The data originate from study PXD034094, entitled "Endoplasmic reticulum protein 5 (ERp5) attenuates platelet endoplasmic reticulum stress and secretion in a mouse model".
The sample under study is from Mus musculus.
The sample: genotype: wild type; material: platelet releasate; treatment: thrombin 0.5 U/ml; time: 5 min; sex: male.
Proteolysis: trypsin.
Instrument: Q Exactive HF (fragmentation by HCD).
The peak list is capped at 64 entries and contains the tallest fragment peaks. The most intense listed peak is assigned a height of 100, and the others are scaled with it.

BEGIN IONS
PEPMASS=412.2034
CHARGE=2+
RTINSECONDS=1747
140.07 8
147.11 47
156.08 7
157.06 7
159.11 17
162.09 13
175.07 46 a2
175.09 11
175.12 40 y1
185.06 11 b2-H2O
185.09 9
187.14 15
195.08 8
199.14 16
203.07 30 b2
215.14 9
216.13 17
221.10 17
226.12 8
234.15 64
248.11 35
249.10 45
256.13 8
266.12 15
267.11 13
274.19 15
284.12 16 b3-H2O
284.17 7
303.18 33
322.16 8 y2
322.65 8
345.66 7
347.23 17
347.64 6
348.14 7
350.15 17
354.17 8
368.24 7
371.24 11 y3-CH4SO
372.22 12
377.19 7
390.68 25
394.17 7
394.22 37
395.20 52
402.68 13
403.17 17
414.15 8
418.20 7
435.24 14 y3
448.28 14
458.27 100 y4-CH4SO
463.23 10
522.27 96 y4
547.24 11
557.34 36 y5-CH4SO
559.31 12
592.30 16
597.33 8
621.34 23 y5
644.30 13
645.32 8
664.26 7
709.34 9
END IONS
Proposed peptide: DSVSLM[+15.9949]R (0.99)
Modifications: oxidation on M6 | Calculated monoisotopic mass: 822.3906 Da | Precursor mass error: +2.1 ppm | Share of listed intensity explained: 35% | Bond coverage: 5 of 6 | Source protein: Macrophage colony-stimulating factor 1 receptor (Csf1r, P09581) | Organism: Mus musculus | Neutral mass: 822.392 Da